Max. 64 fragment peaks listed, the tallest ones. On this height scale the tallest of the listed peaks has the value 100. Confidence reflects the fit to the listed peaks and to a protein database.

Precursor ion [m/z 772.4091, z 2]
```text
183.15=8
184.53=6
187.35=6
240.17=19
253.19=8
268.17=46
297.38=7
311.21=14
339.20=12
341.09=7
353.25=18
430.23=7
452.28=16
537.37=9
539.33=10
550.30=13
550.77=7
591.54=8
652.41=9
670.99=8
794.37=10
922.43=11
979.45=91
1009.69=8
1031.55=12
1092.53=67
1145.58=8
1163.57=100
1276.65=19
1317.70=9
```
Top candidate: GPLIALGQEDDFIR
Match confidence: 99%
Close rivals: -
Modified residues: none; Chemical formula: C69H110N18O22; Calculated monoisotopic mass: 1542.8042 Da; Matched intensity: 68%; Cleavages seen: 7 of 13; Organism: Chaetomium thermophilum; Stretches of unproven order: G1-L3, E9-D10, D11-R14
Peak assignments:
```text
183.15=8 <?>
184.53=6 <?>
187.35=6 <?>
240.17=19 <a3>
253.19=8 <?>
268.17=46 <b3>
297.38=7 <?>
311.21=14 <?>
339.20=12 <?>
341.09=7 <?>
353.25=18 <?>
430.23=7 <?>
452.28=16 <b5>
537.37=9 <?>
539.33=10 <?>
550.30=13 <y4>
550.77=7 <?>
591.54=8 <?>
652.41=9 <?>
670.99=8 <?>
794.37=10 <y6>
922.43=11 <y7>
979.45=91 <y8>
1009.69=8 <?>
1031.55=12 <?>
1092.53=67 <y9>
1145.58=8 <?>
1163.57=100 <y10>
1276.65=19 <y11>
1317.70=9 <?>
```

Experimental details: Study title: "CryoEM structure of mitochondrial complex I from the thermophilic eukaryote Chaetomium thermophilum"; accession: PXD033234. The sample was obtained from Thermochaetoides thermophila. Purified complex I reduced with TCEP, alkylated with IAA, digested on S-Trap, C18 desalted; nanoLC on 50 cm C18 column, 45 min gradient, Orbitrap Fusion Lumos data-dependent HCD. Experimental condition: material: purified mitochondrial complex I. Proteins were proteolysed with trypsin. Fragmentation: HCD; instrument: Orbitrap Fusion Lumos.